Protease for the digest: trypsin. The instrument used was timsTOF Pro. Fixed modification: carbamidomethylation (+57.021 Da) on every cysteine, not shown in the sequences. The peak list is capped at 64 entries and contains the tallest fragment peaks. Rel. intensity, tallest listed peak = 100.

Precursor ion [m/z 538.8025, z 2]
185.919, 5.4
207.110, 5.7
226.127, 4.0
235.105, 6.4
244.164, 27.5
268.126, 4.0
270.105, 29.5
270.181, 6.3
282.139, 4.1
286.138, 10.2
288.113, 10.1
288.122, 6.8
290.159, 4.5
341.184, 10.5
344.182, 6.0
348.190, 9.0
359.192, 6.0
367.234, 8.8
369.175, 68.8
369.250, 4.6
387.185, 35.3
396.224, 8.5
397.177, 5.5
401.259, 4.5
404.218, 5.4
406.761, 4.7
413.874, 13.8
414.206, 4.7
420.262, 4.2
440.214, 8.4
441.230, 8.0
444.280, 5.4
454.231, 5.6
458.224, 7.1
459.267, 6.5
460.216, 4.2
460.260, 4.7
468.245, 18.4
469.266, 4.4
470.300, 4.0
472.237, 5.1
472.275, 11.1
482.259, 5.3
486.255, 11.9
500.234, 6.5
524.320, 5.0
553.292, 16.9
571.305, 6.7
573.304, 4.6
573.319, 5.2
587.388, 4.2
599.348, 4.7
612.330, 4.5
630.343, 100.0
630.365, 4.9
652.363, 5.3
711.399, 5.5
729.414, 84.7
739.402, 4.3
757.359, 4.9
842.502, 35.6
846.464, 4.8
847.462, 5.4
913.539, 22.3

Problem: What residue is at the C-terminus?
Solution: Lysine, i.e. K.

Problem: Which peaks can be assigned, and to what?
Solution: 244.164 (y2+ +PK); 444.280 (y4+ +TV); 573.319 (y5+ +E); 630.343 (y6+ +G); 729.414 (y7+ +V); 842.502 (y8+ +I); 913.539 (y9+ +A); 235.105 (b2+ +YA); 348.190 (b3+ +I); 612.330 (y6-H2O+); 711.399 (y7-H2O+); 207.110 (a2+); 268.126 (int(VGE-H2O)); 270.181 (int(IVG)); 286.138 (int(VGE)); 387.185 (int(VGET))

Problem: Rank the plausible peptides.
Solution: YAIVGETVPK - 99%

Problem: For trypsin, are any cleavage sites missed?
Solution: No site was missed.

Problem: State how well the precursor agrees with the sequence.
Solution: The m/z should be 538.8030 in theory, so the error is -0.8 ppm.